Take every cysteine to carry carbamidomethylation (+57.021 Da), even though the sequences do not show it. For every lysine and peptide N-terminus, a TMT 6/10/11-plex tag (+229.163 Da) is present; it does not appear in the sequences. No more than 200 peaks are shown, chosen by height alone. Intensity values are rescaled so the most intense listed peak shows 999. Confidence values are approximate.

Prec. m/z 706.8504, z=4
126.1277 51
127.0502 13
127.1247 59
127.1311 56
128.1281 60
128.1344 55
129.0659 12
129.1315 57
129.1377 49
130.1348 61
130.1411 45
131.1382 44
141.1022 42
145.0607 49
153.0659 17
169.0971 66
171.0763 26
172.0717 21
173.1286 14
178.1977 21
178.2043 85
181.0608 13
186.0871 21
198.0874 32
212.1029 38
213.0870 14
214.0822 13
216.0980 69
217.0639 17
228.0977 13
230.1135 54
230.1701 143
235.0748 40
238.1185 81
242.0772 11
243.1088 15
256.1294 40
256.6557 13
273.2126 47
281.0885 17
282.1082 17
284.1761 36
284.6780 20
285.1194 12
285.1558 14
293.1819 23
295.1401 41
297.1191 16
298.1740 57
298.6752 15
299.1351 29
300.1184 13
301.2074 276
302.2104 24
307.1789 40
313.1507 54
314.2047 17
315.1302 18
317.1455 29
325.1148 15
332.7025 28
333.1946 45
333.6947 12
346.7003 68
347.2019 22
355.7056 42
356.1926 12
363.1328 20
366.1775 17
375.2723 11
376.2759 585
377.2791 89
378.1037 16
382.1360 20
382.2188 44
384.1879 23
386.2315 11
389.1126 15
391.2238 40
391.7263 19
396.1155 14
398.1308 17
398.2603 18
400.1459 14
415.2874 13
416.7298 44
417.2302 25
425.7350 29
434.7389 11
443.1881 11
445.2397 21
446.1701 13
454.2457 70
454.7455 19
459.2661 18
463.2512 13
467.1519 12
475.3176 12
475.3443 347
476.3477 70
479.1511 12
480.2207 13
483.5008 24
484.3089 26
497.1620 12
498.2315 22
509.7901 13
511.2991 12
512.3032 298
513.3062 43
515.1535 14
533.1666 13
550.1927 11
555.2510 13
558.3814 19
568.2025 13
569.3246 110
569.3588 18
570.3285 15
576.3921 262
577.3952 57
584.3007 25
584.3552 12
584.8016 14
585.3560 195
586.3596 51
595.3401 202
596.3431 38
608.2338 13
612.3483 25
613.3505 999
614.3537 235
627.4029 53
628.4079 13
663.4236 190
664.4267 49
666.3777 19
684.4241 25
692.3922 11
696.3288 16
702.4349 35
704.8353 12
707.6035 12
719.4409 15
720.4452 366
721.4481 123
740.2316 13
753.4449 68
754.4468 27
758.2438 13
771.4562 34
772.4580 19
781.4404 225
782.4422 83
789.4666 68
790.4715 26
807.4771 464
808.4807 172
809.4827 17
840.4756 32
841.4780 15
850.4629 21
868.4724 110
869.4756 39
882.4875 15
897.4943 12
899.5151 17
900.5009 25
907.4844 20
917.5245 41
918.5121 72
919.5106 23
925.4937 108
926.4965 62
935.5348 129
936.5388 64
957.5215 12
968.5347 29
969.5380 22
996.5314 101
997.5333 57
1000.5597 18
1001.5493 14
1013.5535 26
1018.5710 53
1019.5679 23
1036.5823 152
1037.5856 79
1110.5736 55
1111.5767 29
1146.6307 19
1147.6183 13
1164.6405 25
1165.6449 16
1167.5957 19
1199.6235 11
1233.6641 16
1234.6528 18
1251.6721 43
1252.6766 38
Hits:
#1 APNTPASGANGDGSM[Oxidation]SQTQSGSTVK (prob. 0.99)
PTMs: oxidation on M15; Error: +0.5 ppm; Share of listed intensity explained: 81%; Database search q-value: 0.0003; Protein's organism: Achromobacter lyticus
Fragment assignments: 613.3505 (b4), 376.2759 (y1), 807.4771 (y6), 720.4452 (y5), 475.3443 (y2), 512.3032 (b3), 301.2074 (b1), 576.3921 (y3), 614.3537 (b4 13C), 781.4404 (b6), 595.3401 (b4-H2O), 585.3560 (a4), 663.4236 (y4), 808.4807 (y6 13C), 1036.5823 (y8), 230.1701 (whole tag), 935.5348 (y7), 721.4481 (y5 13C), 868.4724 (b7), 925.4937 (b8), 996.5314 (b9), 377.2791 (y1 13C), 782.4422 (b6 13C), 238.1185 (PAS-H2O internal), 1037.5856 (y8 13C), 918.5121 (y7-NH3), 476.3477 (y2 13C), 216.0980 (NT internal), 753.4449 (a6), 789.4666 (y6-H2O), 169.0971 (PA internal), 936.5388 (y7 13C), 926.4965 (b8 13C), 130.1348 (tag reporter), 128.1281 (tag reporter), 127.1247 (tag reporter), 997.5333 (b9 13C), 577.3952 (y3 13C), 129.1315 (tag reporter), 127.1311 (tag reporter), 128.1344 (tag reporter), 1110.5736 (b10), 313.1507 (PNT internal), 230.1135 (QT internal), 1018.5710 (y8-H2O), 126.1277 (tag reporter), 586.3596 (a4 13C), 664.4267 (y4 13C), 145.0607 (SG internal), 129.1377 (tag reporter), 273.2126 (a1), 130.1411 (tag reporter), 131.1382 (tag reporter), 1251.6721 (y10), 513.3062 (b3 13C), 141.1022 (PA-CO internal), 295.1401 (PNT-H2O internal), 917.5245 (y7-H2O), 235.0748 (SM[Oxidation] internal), 256.1294 (PAS internal), 869.4756 (b7 13C), 596.3431 (b4-H2O 13C), 1252.6766 (y10 13C), 212.1029 (PN internal), 702.4349 (y5-H2O), 198.0874 (NT-H2O internal), 840.4756 (a7), 299.1351 (SQT-H2O internal), 968.5347 (a9), 1111.5767 (b10 13C), 317.1455 (SQT internal), 754.4468 (a6 13C), 790.4715 (y6-H2O 13C), 484.3089 (a3), 1164.6405 (y9), 302.2104 (b1 13C), 919.5106 (y7-NH3 13C), 1019.5679 (y8-H2O 13C), 384.1879 (NTPA internal), 969.5380 (a9 13C), 498.2315 (PASGAN internal), 172.0717 (NG internal), 186.0871 (AN internal), 850.4629 (b7-H2O), 363.1328 (M[Oxidation]SQ internal), 907.4844 (b8-H2O), 1167.5957 (b11), 558.3814 (y3-H2O), 1146.6307 (y9-H2O), 459.2661 (y7-H2O²⁺), 1234.6528 (y10-NH3), 398.2603 (b2), 217.0639 (SM[Oxidation]-H2O internal), 809.4827 (y6 13C2), 1233.6641 (y10-H2O), 1165.6449 (y9 13C), 243.1088 (GAN internal), 841.4780 (a7 13C), 1147.6183 (y9-NH3), 509.7901 (y8-H2O²⁺), 127.0502 (SG-H2O internal), 897.4943 (a8), 129.0659 (GA internal), 692.3922 (b5-H2O)

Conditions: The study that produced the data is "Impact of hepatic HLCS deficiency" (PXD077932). The sample was obtained from Mus musculus. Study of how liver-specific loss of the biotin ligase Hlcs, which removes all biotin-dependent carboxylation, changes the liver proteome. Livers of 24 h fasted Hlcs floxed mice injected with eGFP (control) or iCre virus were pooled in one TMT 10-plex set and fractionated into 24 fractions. The sample: run type: fraction series; material: liver; genotype: Hlcs floxed; time: 24 h fasted; tmt mix: eGFP-injected control and iCre-injected Hlcs liver knockout; fraction: 16. Cleavage enzyme: trypsin. Data were collected with HCD fragmentation on Orbitrap Fusion Lumos.